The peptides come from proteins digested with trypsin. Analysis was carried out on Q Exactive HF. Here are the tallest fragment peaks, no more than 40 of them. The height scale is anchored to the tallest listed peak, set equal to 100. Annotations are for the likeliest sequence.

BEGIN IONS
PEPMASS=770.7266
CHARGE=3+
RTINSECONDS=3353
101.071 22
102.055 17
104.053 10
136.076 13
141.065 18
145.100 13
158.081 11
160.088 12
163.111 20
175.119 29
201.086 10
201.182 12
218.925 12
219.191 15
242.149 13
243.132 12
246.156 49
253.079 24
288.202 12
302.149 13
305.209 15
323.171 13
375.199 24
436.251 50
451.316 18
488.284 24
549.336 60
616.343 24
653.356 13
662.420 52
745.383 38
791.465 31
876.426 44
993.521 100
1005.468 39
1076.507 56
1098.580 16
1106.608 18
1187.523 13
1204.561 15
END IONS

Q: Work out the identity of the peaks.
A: 101.071 [immonium Q], 102.055 [immonium E], 104.053 [immonium M], 175.119 [y1], 201.086 [int AE], 242.149 [int LQ], 243.132 [int LE], 246.156 [y2], 375.199 [y3], 436.251 [b1], 488.284 [y4], 549.336 [b2], 616.343 [y5], 662.420 [b3], 745.383 [y6], 791.465 [b4], 876.426 [y7], 993.521 [b6], 1005.468 [y8], 1076.507 [y9], 1106.608 [b7], 1187.523 [y10-NH3], 1204.561 [y10]

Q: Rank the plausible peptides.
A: [+304.2054]-MLLESDLQAEMEQLEAR [0.99]